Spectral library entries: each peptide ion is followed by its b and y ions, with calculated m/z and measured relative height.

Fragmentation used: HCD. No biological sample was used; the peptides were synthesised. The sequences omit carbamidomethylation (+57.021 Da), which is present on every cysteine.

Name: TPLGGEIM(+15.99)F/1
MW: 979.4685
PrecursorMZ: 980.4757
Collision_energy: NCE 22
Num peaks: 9
313.122 14 y2
426.206 13 y3
555.277 53 b6
612.270 9 y5
668.361 100 b7
669.291 30 y6
782.375 22 y7
815.397 60 b8
879.428 11 y8

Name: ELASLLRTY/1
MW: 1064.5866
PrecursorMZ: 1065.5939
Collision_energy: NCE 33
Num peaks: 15
182.081 4 y1
243.134 19 b2
283.129 22 y2
314.171 18 b3
401.203 42 b4
439.230 21 y3
514.287 38 b5
552.314 13 y4
627.371 18 b6
665.398 14 y5
752.430 16 y6
783.472 88 b7
823.467 9 y7
884.520 47 b8
936.551 100 y8

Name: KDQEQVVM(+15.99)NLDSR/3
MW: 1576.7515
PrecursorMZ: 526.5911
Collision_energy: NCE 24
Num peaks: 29
175.119 3 y1
244.129 2 b2
262.151 22 y2
302.656 2 y5++
315.148 20 b5++
364.682 25 b6++
372.188 3 b3
376.174 23 y6++
377.178 45 y3
414.217 13 b7++
425.708 26 y7++
475.242 8 y8++
487.734 12 b8++
490.262 14 y4
501.230 4 b4
539.271 1 y9++
544.756 7 b9++
601.298 8 b10++
603.793 1 y10++
604.305 60 y5
629.289 51 b5
725.336 1 y12++
728.357 100 b6
751.340 89 y6
827.426 30 b7
850.409 23 y7
949.477 2 y8
974.461 6 b8
1088.504 5 b9

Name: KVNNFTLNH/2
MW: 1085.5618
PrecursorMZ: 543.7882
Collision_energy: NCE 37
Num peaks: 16
156.077 100 y1
228.171 7 b2
270.120 47 y2
342.214 6 b3
383.204 15 y3
430.206 1 y7++
456.257 4 b4
484.251 18 y4
603.325 5 b5
631.320 9 y5
704.373 6 b6
745.363 5 y6
817.457 5 b7
859.406 14 y7
931.500 4 b8
958.474 6 y8

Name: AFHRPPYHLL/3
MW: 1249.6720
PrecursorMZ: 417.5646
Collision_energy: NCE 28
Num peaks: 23
132.102 24 y1
219.113 12 b2
245.186 18 y2
256.640 6 b4++
305.166 1 b5++
353.693 1 b6++
356.172 8 b3
370.211 4 y6++
382.245 8 y3
435.224 13 b7++
448.261 12 y7++
503.754 83 b8++
512.273 15 b4
516.791 100 y8++
545.308 2 y4
560.296 8 b9++
590.325 21 y9++
609.326 2 b5
642.361 4 y5
739.414 32 y6
869.442 46 b7
895.515 4 y7
1006.501 2 b8

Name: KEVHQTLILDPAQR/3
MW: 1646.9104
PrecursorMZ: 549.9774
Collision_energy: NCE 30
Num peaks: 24
175.119 5 y1
236.137 16 y4++
293.651 3 y5++
311.669 5 b5++
357.213 2 b3
362.193 20 b6++
374.215 4 y3
418.735 33 b7++
471.267 100 y4
475.277 22 b8++
494.272 7 b4
531.819 4 b9++
586.294 26 y5
589.332 9 b10++
622.331 3 b5
699.378 37 y6
723.378 5 b6
760.415 2 y13++
812.462 17 y7
836.462 18 b7
925.547 5 y8
949.547 9 b8
1026.594 2 y9
1177.658 1 b10

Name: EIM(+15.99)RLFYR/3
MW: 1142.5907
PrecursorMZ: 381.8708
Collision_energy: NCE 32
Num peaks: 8
175.119 71 y1
243.134 2 b2
338.182 100 y2
377.722 65 y5++
451.239 26 y6++
485.251 91 y3
507.781 2 y7++
598.335 29 y4

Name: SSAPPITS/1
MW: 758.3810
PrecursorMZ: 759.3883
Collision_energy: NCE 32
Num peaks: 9
207.098 1 y2
246.108 1 b3
343.161 4 b4
417.234 7 y4
440.214 2 b5
514.287 100 y5
553.298 3 b6
585.324 3 y6
654.346 4 b7